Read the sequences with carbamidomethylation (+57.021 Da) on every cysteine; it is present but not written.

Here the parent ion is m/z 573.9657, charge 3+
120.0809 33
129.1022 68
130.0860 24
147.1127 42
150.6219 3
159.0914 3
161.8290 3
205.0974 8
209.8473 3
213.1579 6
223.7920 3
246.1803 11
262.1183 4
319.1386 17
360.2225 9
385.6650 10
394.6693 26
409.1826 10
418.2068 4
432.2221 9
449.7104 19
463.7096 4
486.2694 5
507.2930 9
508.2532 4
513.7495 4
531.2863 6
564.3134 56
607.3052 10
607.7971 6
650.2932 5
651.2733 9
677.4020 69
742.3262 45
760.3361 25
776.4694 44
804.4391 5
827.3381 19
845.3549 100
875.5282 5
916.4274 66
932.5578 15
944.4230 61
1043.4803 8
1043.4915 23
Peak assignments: 147.1127 = y1 +K, 246.1803 = y2 +V, 360.2225 = y3 +N, 507.2930 = y4 +F, 564.3134 = y5 +G, 677.4020 = y6 +L, 776.4694 = y7 +V, 875.5282 = y8 +V, 932.5578 = y9 +G, 651.2733 = b5, 394.6693 = b6++ +H, 845.3549 = b7 +G, 944.4230 = b8 +V, 1043.4915 = b9 +V, 607.3052 = b11++ +LG, 129.1022 = y1-H2O, 130.0860 = y1-NH3, 385.6650 = b6-H2O++, 827.3381 = b7-H2O, 463.7096 = b8-H2O++, 916.4274 = a8, 205.0974 = int(GF), 213.1579 = int(VL), 262.1183 = int(FN), 319.1386 = int(GFN), 418.2068 = int(GFNV), 432.2221 = int(LGFN), 120.0809 = imm(F)
Proposed peptides:
1. ESDRYHGVVLGFNVK, probability 99%
Formula: C77H118N22O23 | Monoisotopic mass: 1718.8740 Da | Bond coverage: 10 of 14 | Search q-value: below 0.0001 | Source protein: Probable translation initiation factor IF-2 (aIF-2, A0A060HQ01) | Position in protein: 403-417 | Species: Nitrososphaera viennensis | Order taken from the database: E1-Y5

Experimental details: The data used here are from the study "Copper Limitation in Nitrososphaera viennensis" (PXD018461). The sample under study is from Nitrososphaera viennensis EN76. Sample conditions: strain: EN76; material: cells; treatment: copper limitation (TETA chelator); time: 13 days; extract: TRIzol protein extract. Proteins were cut into peptides with trypsin. Measurements were performed with Q Exactive Plus as the instrument. Fragments with a clear isotope pattern were recalculated as singly charged ions.